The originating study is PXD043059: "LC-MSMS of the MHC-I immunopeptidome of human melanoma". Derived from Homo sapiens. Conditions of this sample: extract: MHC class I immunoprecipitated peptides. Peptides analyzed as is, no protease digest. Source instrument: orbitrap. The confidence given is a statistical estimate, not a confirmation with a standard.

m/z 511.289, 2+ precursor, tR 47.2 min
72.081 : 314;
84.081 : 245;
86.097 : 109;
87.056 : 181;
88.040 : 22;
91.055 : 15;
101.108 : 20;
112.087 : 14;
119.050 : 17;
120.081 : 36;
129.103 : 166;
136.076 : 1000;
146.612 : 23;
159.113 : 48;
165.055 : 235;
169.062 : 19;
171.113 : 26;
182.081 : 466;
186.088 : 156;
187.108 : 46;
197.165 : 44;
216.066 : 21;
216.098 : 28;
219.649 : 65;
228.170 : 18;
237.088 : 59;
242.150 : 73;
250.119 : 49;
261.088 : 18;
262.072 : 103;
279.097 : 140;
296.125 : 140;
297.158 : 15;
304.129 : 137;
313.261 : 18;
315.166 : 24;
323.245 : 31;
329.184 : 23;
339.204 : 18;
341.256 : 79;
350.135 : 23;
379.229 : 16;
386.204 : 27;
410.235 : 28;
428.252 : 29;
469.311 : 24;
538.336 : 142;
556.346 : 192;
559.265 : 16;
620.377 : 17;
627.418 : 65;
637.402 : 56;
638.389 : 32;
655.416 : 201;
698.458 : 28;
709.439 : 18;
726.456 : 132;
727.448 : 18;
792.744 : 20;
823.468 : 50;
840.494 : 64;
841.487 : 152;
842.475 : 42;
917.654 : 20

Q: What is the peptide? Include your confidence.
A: KVIQSVANY
Confidence: 99%

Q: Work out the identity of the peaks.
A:
- y1, 182.08
- y2, 296.13
- b2, 228.17
- b3, 341.26
- b4, 469.31
- b5, 556.35
- b6, 655.42
- b7, 726.46
- b8, 840.49
- y2-NH3, 279.10
- y3-NH3, 350.14
- b3-H2O, 323.25
- b5-H2O, 538.34
- b6-H2O, 637.40
- b6-NH3, 638.39
- b8-NH3, 823.47
- a1, 101.11
- a3, 313.26
- a6, 627.42
- a7, 698.46
- internal-SV-CO, 159.11
- internal-VA, 171.11
- internal-AN, 186.09
- internal-SV, 187.11
- internal-QS, 216.10
- internal-IQ, 242.15
- internal-QSV-H2O, 297.16
- internal-QSV, 315.17
- internal-IQS, 329.18
- internal-QSVA, 386.20
- internal-VIQS, 428.25
- immonium V, 72.08
- immonium K-NH3, 84.08
- immonium L/I, 86.10
- immonium N, 87.06
- immonium Y, 136.08

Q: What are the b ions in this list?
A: b2, b3, b4, b5, b6, b7 and b8.